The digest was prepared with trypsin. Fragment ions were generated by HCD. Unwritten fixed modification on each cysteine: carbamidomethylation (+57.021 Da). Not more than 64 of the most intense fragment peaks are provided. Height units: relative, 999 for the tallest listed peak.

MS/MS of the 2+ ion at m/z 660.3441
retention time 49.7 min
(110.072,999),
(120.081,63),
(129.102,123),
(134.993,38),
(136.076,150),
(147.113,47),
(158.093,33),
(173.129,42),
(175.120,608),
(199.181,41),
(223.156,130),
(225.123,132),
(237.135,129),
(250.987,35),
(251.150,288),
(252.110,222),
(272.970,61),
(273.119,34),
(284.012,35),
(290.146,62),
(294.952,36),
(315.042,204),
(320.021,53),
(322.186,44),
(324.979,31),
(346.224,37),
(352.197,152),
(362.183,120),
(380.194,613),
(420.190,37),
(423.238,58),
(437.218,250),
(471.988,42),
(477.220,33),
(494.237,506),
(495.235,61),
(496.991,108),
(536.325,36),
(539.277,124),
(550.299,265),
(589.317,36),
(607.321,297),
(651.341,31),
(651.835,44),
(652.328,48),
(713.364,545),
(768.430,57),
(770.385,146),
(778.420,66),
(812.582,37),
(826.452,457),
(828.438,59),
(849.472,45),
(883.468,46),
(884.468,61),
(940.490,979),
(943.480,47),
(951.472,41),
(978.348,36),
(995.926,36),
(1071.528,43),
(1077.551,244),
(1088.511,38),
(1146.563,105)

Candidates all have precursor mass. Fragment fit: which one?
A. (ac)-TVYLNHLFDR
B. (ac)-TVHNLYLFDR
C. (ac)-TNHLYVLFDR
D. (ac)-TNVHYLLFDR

The answer is (ac)-TVHNLYLFDR, option B.

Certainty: 0.99
Assignments: 110.072 -> imm. H, 940.490 -> y7, 380.194 -> b3, 175.120 -> y1, 713.364 -> y5, 494.237 -> b4, 826.452 -> y6, 607.321 -> b5, 550.299 -> y4, 437.218 -> y3, 1077.551 -> y8, 252.110 -> internal-HN, 352.197 -> a3, 136.076 -> imm. Y, 770.385 -> b6, 225.123 -> b2-H2O, 237.135 -> internal-VH, 539.277 -> y8 2+, 362.183 -> b3-H2O, 120.081 -> imm. F, 290.146 -> y2, 883.468 -> b7, 651.835 -> parent-NH3 2+, 420.190 -> y3-NH3, 589.317 -> b5-H2O, 273.119 -> y2-NH3, 158.093 -> y1-NH3, 651.341 -> parent-H2O 2+